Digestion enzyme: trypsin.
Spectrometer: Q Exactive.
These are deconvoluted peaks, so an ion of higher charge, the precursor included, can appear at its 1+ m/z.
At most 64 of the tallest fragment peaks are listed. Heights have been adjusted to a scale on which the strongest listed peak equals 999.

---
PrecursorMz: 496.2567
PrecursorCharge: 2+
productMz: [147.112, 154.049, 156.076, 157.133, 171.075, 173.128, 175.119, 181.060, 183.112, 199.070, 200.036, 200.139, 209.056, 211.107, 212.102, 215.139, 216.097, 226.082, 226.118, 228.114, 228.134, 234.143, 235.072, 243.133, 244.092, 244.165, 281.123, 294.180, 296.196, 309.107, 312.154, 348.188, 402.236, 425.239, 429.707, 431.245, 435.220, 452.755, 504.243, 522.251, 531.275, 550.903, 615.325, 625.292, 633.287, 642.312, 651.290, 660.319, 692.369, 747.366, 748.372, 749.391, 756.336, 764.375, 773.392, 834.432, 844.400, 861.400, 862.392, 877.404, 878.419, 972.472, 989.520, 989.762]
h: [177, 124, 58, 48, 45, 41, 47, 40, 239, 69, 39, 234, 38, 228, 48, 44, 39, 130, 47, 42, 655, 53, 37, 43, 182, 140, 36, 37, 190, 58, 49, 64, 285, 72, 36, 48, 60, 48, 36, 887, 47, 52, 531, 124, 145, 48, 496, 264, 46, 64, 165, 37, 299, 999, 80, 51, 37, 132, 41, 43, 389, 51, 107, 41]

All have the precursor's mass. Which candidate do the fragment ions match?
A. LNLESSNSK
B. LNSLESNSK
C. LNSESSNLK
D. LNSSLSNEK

Option A.

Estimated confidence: almost certain, 99%
Peak annotations:
- 764.375: y7
- 522.251: y5
- 228.134: b2
- 651.290: y6
- 878.419: y8
- 200.139: a2
- 211.107: b2-NH3
- 147.112: y1
- 633.287: y6-H2O
- 861.400: y8-NH3
- 348.188: y3
- 435.220: y4
- 234.143: y2
- 215.139: internal LE-CO
- 243.133: internal LE
- 504.243: y5-H2O